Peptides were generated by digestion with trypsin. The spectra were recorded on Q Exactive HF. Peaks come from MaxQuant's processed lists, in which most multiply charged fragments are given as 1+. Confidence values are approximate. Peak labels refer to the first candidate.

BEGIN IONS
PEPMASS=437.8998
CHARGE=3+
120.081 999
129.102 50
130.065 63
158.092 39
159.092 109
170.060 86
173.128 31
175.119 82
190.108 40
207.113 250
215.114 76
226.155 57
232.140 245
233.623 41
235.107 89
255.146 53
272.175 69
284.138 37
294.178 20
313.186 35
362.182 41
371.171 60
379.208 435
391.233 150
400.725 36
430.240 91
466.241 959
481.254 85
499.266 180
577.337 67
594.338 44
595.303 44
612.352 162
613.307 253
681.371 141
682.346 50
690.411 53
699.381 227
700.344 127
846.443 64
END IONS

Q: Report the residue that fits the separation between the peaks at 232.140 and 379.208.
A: The distance between the peaks is 147.068, which fits the residue mass of phenylalanine (F), 147.068.

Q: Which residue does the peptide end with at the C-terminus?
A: Arginine (R).

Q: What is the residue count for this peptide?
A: Residues: 11.

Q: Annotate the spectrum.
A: 175.119 (y1 +R), 232.140 (y2 +G), 379.208 (y3 +F), 190.108 (y3 2+), 466.241 (y4 +S), 233.623 (y4 2+), 613.307 (y5 +F), 700.344 (y6 +S), 226.155 (b2 +KP), 499.266 (b4 +WS), 612.352 (b5 +L), 699.381 (b6 +S), 846.443 (b7 +F), 158.092 (y1-NH3), 215.114 (y2-NH3), 362.182 (y3-NH3), 595.303 (y5-H2O), 481.254 (b4-H2O), 594.338 (b5-H2O), 681.371 (b6-H2O), 207.113 (int SF-CO), 235.107 (int SF), 284.138 (int PW), 371.171 (int PWS), 120.081 (Imm-F), 159.092 (Imm-W)

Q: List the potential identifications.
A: KPWSLSFSFGR (near certain, 99%)